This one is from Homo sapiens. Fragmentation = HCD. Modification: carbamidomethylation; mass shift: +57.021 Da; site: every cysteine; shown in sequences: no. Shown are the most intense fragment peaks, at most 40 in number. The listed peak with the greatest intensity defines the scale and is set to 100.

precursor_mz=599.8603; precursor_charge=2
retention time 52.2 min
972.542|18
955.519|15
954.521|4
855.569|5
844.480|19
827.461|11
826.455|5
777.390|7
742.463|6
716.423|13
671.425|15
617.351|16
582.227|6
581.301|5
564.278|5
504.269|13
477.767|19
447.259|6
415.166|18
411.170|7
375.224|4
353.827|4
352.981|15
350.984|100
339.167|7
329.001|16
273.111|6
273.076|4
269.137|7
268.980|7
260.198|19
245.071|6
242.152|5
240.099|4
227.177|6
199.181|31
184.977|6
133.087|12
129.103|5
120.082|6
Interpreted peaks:
y2	260.198
y3	375.224
y4	504.269
y5	617.351
y6	716.423
y7	844.480
y8	972.542
b2	227.177
y1-H2O	129.103
y7-NH3	827.461
y8-H2O	954.521
y8-NH3	955.519
y8-H2O 2+	477.767
a2	199.181
Plausible peptides:
1) ILQQVLEDIK: confident
Theoretical neutral mass: 1197.6969 Da
Precursor error: +7.6 ppm
Share of listed intensity explained: 40%
Observed mass: 1197.706 Da
Order not fixed by the main ion series: I9-K10